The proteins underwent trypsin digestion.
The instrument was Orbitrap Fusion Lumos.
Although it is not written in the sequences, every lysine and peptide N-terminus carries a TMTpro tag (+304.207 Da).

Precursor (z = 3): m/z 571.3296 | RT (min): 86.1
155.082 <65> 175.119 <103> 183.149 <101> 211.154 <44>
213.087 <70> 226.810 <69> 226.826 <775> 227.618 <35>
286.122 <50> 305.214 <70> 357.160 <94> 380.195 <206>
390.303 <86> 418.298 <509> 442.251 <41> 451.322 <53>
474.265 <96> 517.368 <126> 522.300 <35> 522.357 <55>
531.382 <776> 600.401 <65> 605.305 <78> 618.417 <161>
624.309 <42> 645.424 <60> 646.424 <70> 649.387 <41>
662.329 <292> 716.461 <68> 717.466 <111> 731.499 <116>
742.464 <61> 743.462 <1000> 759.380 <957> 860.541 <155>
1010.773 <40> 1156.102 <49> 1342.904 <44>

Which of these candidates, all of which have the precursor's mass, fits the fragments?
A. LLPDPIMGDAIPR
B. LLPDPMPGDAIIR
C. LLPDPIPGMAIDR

Answer: C
How many b and y ions match? 6 for A, 4 for B and 9 for C.

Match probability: 99%
Ions assigned:
- int(PG), 155.082
- y1, 175.119
- int(PD), 213.087
- int(PGM), 286.122
- cleaved tag, 305.214
- int(PGMA), 357.160
- y7^2+, 380.195
- a1, 390.303
- b1, 418.298
- y4, 474.265
- b2, 531.382
- y5, 605.305
- y6, 662.329
- b4, 743.462
- y7, 759.380